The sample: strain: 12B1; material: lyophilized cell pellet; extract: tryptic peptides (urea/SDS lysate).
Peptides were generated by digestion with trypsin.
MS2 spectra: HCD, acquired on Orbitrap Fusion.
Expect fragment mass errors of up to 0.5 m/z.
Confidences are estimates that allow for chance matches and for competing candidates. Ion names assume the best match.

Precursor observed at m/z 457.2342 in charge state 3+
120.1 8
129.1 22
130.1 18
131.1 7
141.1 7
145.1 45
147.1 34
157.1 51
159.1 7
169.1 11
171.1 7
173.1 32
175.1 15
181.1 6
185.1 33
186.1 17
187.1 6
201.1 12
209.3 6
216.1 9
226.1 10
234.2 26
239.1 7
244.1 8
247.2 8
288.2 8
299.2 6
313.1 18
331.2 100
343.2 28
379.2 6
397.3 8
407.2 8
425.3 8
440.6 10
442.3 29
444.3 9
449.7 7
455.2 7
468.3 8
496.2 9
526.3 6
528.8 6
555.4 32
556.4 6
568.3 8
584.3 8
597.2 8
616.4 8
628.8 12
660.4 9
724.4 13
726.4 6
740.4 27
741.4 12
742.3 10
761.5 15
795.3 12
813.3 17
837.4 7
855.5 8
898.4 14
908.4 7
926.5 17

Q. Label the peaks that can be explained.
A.
147.1	y1
234.2	y2
331.2	y3
444.3	y4
660.4	y6
761.5	y7
898.4	y8
449.7	y8++
528.8	y10++
628.8	y12++
185.1	b2
926.5	b9
129.1	y1-H2O
216.1	y2-H2O
313.1	y3-H2O
555.4	y5-H2O
584.3	y11-H2O++
908.4	b9-H2O
157.1	a2

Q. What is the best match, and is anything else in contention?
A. LAESAHTSEIPSK (near certain, 99%)